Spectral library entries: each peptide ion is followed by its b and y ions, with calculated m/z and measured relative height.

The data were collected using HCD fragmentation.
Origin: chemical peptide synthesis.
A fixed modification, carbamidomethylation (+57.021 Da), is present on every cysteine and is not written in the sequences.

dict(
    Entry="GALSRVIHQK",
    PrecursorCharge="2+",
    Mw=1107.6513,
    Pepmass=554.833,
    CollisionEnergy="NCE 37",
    mzs=np.array([834.494,697.436,147.113,417.751,584.352,485.283,275.171,412.230,481.780,129.066,867.516,962.553,242.150,526.322,525.314,624.383,780.484]),
    intensities=np.array([999,763,411,369,261,247,209,188,187,132,87,71,52,40,36,34,31]),
    annotation=["b8","b7","y1","b8²⁺","b6","b5","y2","y3","b9²⁺","b2","y7","b9","b3","y9²⁺","y4","y5","y6"]
)

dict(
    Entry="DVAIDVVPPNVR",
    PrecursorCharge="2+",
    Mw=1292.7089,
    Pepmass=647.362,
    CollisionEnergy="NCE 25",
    mzs=np.array([582.336,895.500,286.140,681.404,613.319,712.388,399.224,215.103,780.473,1008.584,514.251,175.119,1079.621,540.314]),
    intensities=np.array([999,577,410,354,237,190,186,143,141,113,99,72,45,21]),
    annotation=["y5","y8","b3","y6","b6","b7","b4","b2","y7","y9","b5","y1","y10","y10²⁺"]
)

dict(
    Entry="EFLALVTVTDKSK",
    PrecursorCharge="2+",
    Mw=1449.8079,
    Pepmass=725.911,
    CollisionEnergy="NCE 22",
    mzs=np.array([778.430,877.499,990.583,1061.620,587.856,461.239,277.118,673.392,574.324,390.202,362.240,578.314,677.383,1174.704,661.390,531.314,1304.710,234.145,477.267,1089.583,774.440,147.113,873.508]),
    intensities=np.array([999,987,599,563,435,403,384,384,363,339,235,214,206,185,119,115,99,95,56,40,38,35,35]),
    annotation=["y7","y8","y9","y10","y11²⁺","b4","b2","b6","b5","b3","y3","y5","y6","y11","y12²⁺","y10²⁺","b12","y2","y4","b10","b7","y1","b8"]
)

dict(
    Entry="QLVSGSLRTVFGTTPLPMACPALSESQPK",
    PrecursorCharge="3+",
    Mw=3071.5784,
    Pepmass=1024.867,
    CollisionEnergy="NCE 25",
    mzs=np.array([1415.666,708.336,956.505,1447.790,1187.573,1116.535,1625.803,1016.498,1657.927,242.150,244.166,1318.613,341.218,1366.691,813.405,1528.750,1416.225,675.331,1041.605,588.299,914.453,459.256,147.113]),
    intensities=np.array([999,889,590,387,322,251,244,234,233,231,209,190,185,178,150,135,112,111,105,92,88,81,71]),
    annotation=["y13","y13²⁺","y9","b14","y11","y10","y15","y19²⁺","b16","b2","y2","y12","b3","y26²⁺","y15²⁺","y14","y27²⁺","y6","b10","y5","y17²⁺","y4","y1"]
)

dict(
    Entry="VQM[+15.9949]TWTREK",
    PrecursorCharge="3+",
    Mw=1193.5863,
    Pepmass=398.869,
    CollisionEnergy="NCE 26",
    mzs=np.array([484.237,548.266,533.304,719.383,820.431,228.134,410.719,432.257,360.195,147.113,476.217,267.156,276.155,375.170,524.748]),
    intensities=np.array([999,919,518,298,295,257,230,121,119,101,45,35,30,25,10]),
    annotation=["y7²⁺","y8²⁺","y4","y5","y6","b2","y6²⁺","y3","y5²⁺","y1","b4","y4²⁺","y2","b3","b8²⁺"]
)

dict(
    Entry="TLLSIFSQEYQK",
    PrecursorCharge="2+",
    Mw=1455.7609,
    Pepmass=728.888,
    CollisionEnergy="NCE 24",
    mzs=np.array([929.436,215.139,1129.552,782.368,1242.636,328.223,1042.520,415.255,147.113,621.822,438.235,890.498,695.336,275.171,567.277,528.339,521.764,565.280]),
    intensities=np.array([999,991,681,481,457,366,350,205,188,168,143,129,110,99,98,79,57,47]),
    annotation=["y7","b2","y9","y6","y10","b3","y8","b4","y1","y10²⁺","y3","b8","y5","y2","y4","b5","y8²⁺","y9²⁺"]
)

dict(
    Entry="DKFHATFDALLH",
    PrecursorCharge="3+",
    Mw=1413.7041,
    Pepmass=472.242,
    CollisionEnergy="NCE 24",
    mzs=np.array([156.077,350.674,568.309,300.150,481.722,453.282,264.632,586.298,715.377,528.257,269.161,424.208,517.241,573.783,382.245,358.192,816.425,408.716,1146.558,599.294,512.764,1033.474,630.325,700.341,244.129,887.462,444.235,284.658,391.198,227.145,847.410,650.346,962.437,191.626,1024.521]),
    intensities=np.array([999,414,360,334,285,260,244,225,220,215,211,210,200,176,115,114,107,79,78,67,65,62,57,47,46,43,36,28,20,16,15,15,10,4,3]),
    annotation=["y1","b6²⁺","y5","b5²⁺","b8²⁺","y4","b4²⁺","y10²⁺","y6","b4","y2","b7²⁺","b9²⁺","b10²⁺","y3","y6²⁺","y7","y7²⁺","b10","b5","y9²⁺","b9","b11²⁺","b6","b2","y8","y8²⁺","y5²⁺","b3","y4²⁺","b7","y11²⁺","b8","y3²⁺","y9"]
)

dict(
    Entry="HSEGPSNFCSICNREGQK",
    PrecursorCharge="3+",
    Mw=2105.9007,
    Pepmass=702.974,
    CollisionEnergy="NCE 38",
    mzs=np.array([709.290,891.410,1091.526,225.098,147.113,1251.557,411.162,1004.494,856.358,595.247,731.379,877.391,428.683,332.193,446.209,354.141,617.337]),
    intensities=np.array([999,997,857,709,546,518,464,426,328,277,246,212,171,96,89,76,69]),
    annotation=["b7","y7","y9","b2","y1","y10","b4","y8","b8","b6","y6","y15²⁺","b8²⁺","y3","y7²⁺","b3","y5"]
)

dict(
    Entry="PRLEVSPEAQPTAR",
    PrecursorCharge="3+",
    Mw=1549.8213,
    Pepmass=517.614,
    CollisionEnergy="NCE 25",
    mzs=np.array([444.257,682.388,435.227,454.745,643.352,908.484,490.264,572.315,554.293,595.356,222.632,979.521,869.448,341.698,390.224,772.395,1107.579,478.743,496.288,347.204,322.180,175.119,298.182,286.661,254.161,246.156,956.480,248.648]),
    intensities=np.array([999,615,614,281,279,232,208,197,192,176,169,136,110,88,82,79,75,66,55,30,21,14,12,10,7,6,5,5]),
    annotation=["y4","b6","y8²⁺","b8²⁺","y6","b8","b9²⁺","y5","b10²⁺","b5","y4²⁺","b9","y8","b6²⁺","b7²⁺","y7","b10","y9²⁺","b4","y3","y6²⁺","y1","b5²⁺","y5²⁺","b2","y2","y9","b4²⁺"]
)

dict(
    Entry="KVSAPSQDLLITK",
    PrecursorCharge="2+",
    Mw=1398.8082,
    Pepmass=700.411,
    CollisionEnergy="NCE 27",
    mzs=np.array([1014.583,1172.652,248.160,386.240,1152.662,1271.721,1039.578,228.171,813.410,361.245,507.795,1085.620,587.413,926.494,147.113,520.293,315.203,627.359,1253.710,474.329,917.530,543.314,576.835,586.830,636.364]),
    intensities=np.array([999,985,400,349,299,250,249,232,173,151,144,142,138,107,89,87,73,72,37,36,33,25,24,20,18]),
    annotation=["y9","y11","y2","b4","b11","y12","b10","b2","b8","y3","y9²⁺","y10","y5","b9","y1","b10²⁺","b3","b12²⁺","b12","y4","y8","y10²⁺","b11²⁺","y11²⁺","y12²⁺"]
)

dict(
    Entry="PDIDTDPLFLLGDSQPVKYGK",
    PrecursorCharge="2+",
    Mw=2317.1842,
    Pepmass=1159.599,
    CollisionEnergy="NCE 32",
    mzs=np.array([657.273,1661.926,213.087,1078.553,441.198,691.414,1191.637,1127.562,1304.721,1014.478,326.171,367.198,495.293,906.504,1451.789,542.246,204.134,831.467,867.409,1021.531,1499.726]),
    intensities=np.array([999,685,554,538,493,484,347,330,279,271,238,236,224,223,217,185,182,177,160,119,110]),
    annotation=["b6","y15","b2","y10","b4","y6","y11","b10","y12","b9","b3","y3","y4","y8","y13","b5","y2","y15²⁺","b8","y9","b14"]
)

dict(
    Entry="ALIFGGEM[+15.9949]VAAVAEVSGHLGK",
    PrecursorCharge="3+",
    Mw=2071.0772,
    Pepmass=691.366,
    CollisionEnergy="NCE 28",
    mzs=np.array([887.943,814.409,185.128,298.213,897.479,944.485,1067.584,1138.621,996.547,598.331,826.442,697.399,785.898,204.134,511.299,317.218,692.866,147.113,1237.690,757.388,445.281,934.470,1076.544,449.243,454.277,835.402,569.814,1005.507,498.777,534.296]),
    intensities=np.array([999,674,593,387,356,259,178,177,163,149,124,107,106,99,72,72,48,46,42,39,35,29,28,27,23,12,12,11,8,8]),
    annotation=["y18²⁺","y17²⁺","b2","b3","y9","y19²⁺","y11","y12","y10","y6","y8","y7","y16²⁺","y2","y5","y3","y14²⁺","y1","y13","y15²⁺","b4","b9","b11","y9²⁺","y4","b8","y12²⁺","b10","y10²⁺","y11²⁺"]
)